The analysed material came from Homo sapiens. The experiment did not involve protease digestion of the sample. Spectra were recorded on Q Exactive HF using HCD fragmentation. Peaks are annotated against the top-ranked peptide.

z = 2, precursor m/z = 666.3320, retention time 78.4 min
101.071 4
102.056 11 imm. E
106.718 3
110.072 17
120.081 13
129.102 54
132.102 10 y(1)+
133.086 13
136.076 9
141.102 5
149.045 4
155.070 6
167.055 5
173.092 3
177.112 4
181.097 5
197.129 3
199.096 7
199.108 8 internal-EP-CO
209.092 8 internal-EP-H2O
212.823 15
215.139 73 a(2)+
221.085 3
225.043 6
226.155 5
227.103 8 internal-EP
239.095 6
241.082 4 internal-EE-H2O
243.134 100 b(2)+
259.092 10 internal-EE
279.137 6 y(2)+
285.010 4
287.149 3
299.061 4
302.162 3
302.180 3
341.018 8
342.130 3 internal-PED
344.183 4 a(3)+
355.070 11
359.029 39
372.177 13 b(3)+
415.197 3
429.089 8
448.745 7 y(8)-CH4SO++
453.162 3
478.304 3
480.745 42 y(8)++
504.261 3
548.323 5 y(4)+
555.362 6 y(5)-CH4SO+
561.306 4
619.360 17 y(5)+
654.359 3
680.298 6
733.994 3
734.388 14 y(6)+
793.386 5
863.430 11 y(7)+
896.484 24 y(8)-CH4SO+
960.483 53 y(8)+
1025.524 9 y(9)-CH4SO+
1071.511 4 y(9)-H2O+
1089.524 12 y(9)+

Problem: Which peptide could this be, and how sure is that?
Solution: LEEPEDARIM(+15.99)L - 99%

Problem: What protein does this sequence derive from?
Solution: Pre-mRNA-processing factor 6 (PRPF6, O94906), residues 413 to 423.

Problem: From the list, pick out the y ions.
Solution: y1, y2, y4, y5, y6, y7, y8 and y9.

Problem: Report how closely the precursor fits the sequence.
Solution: m/z (calc) = 666.3292; error = +4.2 ppm.

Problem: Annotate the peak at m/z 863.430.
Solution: The ion at m/z 863.430 is y(7)+, corresponding to the last 7 residues (EDARIML), charge 1+.